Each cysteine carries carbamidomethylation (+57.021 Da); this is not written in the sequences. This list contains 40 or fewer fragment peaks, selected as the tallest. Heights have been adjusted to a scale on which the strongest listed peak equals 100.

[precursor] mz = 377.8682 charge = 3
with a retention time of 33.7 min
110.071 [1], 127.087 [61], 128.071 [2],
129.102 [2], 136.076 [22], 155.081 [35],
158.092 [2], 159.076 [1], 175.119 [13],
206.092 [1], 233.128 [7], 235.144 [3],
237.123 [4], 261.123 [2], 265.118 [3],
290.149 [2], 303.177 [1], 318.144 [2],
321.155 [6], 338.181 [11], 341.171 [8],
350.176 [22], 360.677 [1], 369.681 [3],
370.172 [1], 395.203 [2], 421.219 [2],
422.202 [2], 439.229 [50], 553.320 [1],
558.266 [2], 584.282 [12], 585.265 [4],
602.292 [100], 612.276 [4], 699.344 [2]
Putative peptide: YVTSQIHGAR (40%); alternatively WIRKEEDR (5%)
Observed mass: 1130.583 Da
Ions assigned (first sequence): imm. Y (136.076), y1 (175.119), a2 (235.144), y1-NH3 (158.092), y5 (553.320), imm. H (110.071), y3 (303.177)

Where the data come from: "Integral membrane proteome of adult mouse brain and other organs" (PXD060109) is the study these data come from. Organism of origin: Mus musculus. Sample conditions: genotype: wild type; material: lung; extract: integral membrane fraction (carbonate-extracted); time: adult. Digested with trypsin.